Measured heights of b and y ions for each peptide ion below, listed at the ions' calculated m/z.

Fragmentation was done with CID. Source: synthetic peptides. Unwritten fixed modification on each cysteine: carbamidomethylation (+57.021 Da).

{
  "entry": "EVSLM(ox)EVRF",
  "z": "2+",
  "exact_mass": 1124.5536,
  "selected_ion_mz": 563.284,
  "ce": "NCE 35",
  "peak_list": {"166.086": [0.21, "y1"], "229.118": [0.12, "b2"], "316.150": [0.03, "b3"], "322.187": [0.93, "y2"], "349.171": [0.06, "y5^2"], "405.713": [0.15, "y6^2"], "421.256": [0.25, "y3"], "429.234": [0.06, "b4"], "449.229": [0.57, "y7^2"], "480.745": [0.78, "b8^2"], "498.763": [0.11, "y8^2"], "550.298": [0.49, "y4"], "576.270": [0.06, "b5"], "697.334": [0.78, "y5"], "705.312": [0.08, "b6"], "804.381": [0.14, "b7"], "810.418": [0.24, "y6"], "897.450": [1.00, "y7"], "960.482": [0.30, "b8"], "996.518": [0.36, "y8"]}
}

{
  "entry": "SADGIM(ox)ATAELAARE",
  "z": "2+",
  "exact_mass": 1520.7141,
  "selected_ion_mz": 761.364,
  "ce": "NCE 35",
  "peak_list": {"274.103": [0.02, "b3"], "304.162": [0.14, "y2"], "331.125": [0.02, "b4"], "375.199": [0.26, "y3"], "380.203": [0.01, "y7^2"], "430.727": [0.01, "y8^2"], "444.209": [0.08, "b5"], "446.236": [0.34, "y4"], "466.246": [0.01, "y9^2"], "539.763": [0.03, "y10^2"], "559.320": [0.30, "y5"], "591.244": [0.08, "b6"], "596.306": [0.03, "y11^2"], "624.816": [0.01, "y12^2"], "662.281": [0.08, "b7"], "682.330": [0.12, "y13^2"], "688.362": [1.00, "y6"], "717.848": [0.03, "y14^2"], "834.366": [0.06, "b9"], "860.447": [0.37, "y8"], "931.484": [0.44, "y9"], "963.409": [0.10, "b10"], "1076.493": [0.15, "b11"], "1078.520": [0.67, "y10"], "1147.530": [0.18, "b12"], "1191.604": [0.03, "y11"], "1218.567": [0.12, "b13"], "1248.625": [0.06, "y12"], "1363.652": [0.01, "y13"]}
}

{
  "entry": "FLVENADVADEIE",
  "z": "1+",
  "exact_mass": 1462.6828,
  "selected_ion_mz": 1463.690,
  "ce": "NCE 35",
  "peak_list": {"489.271": [0.02, "b4"], "603.314": [0.02, "b5"], "674.351": [0.07, "b6"], "675.320": [0.04, "y6"], "789.378": [0.17, "b7"], "790.346": [0.08, "y7"], "861.384": [0.04, "y8"], "888.446": [0.36, "b8"], "959.483": [0.26, "b9"], "975.427": [0.10, "y9"], "1074.510": [0.30, "b10"], "1104.469": [0.15, "y10"], "1203.538": [0.66, "y11"], "1316.622": [1.00, "y12"]}
}

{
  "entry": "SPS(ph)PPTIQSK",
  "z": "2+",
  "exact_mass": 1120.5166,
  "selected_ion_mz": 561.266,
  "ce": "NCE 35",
  "peak_list": {"185.092": [0.34, "b2"], "234.145": [0.13, "y2"], "288.671": [0.07, "y5^2"], "337.198": [0.11, "y6^2"], "352.090": [0.15, "b3"], "362.203": [0.13, "y3"], "385.724": [0.37, "y7^2"], "449.143": [0.08, "b4"], "469.223": [0.17, "y8^2"], "475.287": [0.12, "y4"], "517.750": [0.37, "y9^2"], "546.196": [0.27, "b5"], "576.335": [0.27, "y5"], "647.244": [0.04, "b6"], "673.388": [0.26, "y6"], "760.328": [0.04, "b7"], "770.441": [1.00, "y7"], "888.386": [0.07, "b8"], "937.439": [0.10, "y8"], "975.418": [0.07, "b9"]}
}

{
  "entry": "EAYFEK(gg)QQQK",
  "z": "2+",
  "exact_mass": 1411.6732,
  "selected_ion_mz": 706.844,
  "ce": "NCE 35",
  "peak_list": {"275.171": [0.03, "y2"], "364.150": [0.12, "b3"], "403.230": [0.16, "y3"], "451.738": [0.05, "y6^2"], "511.219": [0.03, "b4"], "525.272": [0.32, "y7^2"], "531.289": [0.28, "y4"], "606.804": [1.00, "y8^2"], "633.791": [0.04, "b9^2"], "640.261": [0.22, "b5"], "642.323": [0.10, "y9^2"], "773.426": [0.67, "y5"], "882.399": [0.13, "b6"], "902.469": [0.50, "y6"], "1010.458": [0.14, "b7"], "1049.537": [0.40, "y7"], "1138.516": [0.08, "b8"], "1212.601": [0.03, "y8"], "1266.575": [0.18, "b9"]}
}

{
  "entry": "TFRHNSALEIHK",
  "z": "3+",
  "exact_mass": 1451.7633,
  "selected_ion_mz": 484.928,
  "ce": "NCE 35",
  "peak_list": {"147.113": [0.08, "y1"], "249.123": [0.08, "b2"], "271.645": [0.08, "b4^2"], "284.172": [0.08, "y2"], "320.195": [0.12, "y5^2"], "328.667": [0.40, "b5^2"], "372.183": [1.00, "b6^2"], "397.256": [0.24, "y3"], "399.229": [0.80, "y7^2"], "405.224": [0.08, "b3"], "407.701": [1.00, "b7^2"], "456.251": [0.28, "y8^2"], "464.243": [0.60, "b8^2"], "524.780": [0.04, "y9^2"], "526.298": [0.28, "y4"], "528.765": [0.84, "b9^2"], "542.283": [0.28, "b4"], "585.307": [0.28, "b10^2"], "602.831": [0.32, "y10^2"], "639.382": [0.72, "y5"], "653.836": [0.96, "b11^2"], "656.326": [0.04, "b5"], "676.365": [0.08, "y11^2"], "710.420": [0.40, "y6"], "797.452": [0.16, "y7"], "814.395": [0.08, "b7"], "1169.606": [0.12, "b10"]}
}

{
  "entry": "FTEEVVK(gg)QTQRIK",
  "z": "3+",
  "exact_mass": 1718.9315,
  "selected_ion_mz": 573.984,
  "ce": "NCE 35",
  "peak_list": {"249.123": [0.05, "b2"], "507.209": [0.02, "b4"], "508.304": [0.03, "y7^2"], "557.838": [0.08, "y8^2"], "607.372": [0.06, "y9^2"], "671.894": [0.13, "y10^2"], "736.415": [1.00, "y11^2"], "787.420": [0.16, "b12^2"]}
}

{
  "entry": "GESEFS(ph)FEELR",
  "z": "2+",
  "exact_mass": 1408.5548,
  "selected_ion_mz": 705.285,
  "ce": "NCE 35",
  "peak_list": {"274.103": [0.11, "b3"], "288.203": [0.34, "y2"], "347.182": [0.03, "y5^2"], "403.146": [0.12, "b4"], "417.246": [0.46, "y3"], "430.681": [0.03, "y6^2"], "504.215": [0.19, "y7^2"], "546.288": [0.42, "y4"], "550.214": [0.26, "b5"], "568.737": [0.04, "y8^2"], "612.253": [1.00, "y9^2"], "676.774": [0.15, "y10^2"], "693.357": [0.37, "y5"], "717.213": [0.02, "b6"], "860.355": [0.70, "y6"], "864.281": [0.05, "b7"], "993.324": [0.06, "b8"], "1007.423": [0.51, "y7"], "1122.366": [0.09, "b9"], "1136.466": [0.04, "y8"], "1223.498": [0.11, "y9"], "1235.450": [0.10, "b10"]}
}

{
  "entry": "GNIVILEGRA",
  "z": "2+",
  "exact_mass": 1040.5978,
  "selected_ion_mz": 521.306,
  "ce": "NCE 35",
  "peak_list": {"172.072": [0.03, "b2"], "246.156": [0.01, "y2"], "285.156": [0.09, "b3"], "303.178": [0.17, "y3"], "384.224": [0.13, "b4"], "432.220": [0.17, "y4"], "435.774": [0.04, "y8^2"], "476.782": [1.00, "b9^2"], "492.795": [0.21, "y9^2"], "497.308": [0.19, "b5"], "545.304": [0.20, "y5"], "610.392": [0.11, "b6"], "658.388": [0.24, "y6"], "739.435": [0.11, "b7"], "757.457": [0.17, "y7"], "796.456": [0.03, "b8"], "870.541": [0.02, "y8"], "952.557": [0.01, "b9"]}
}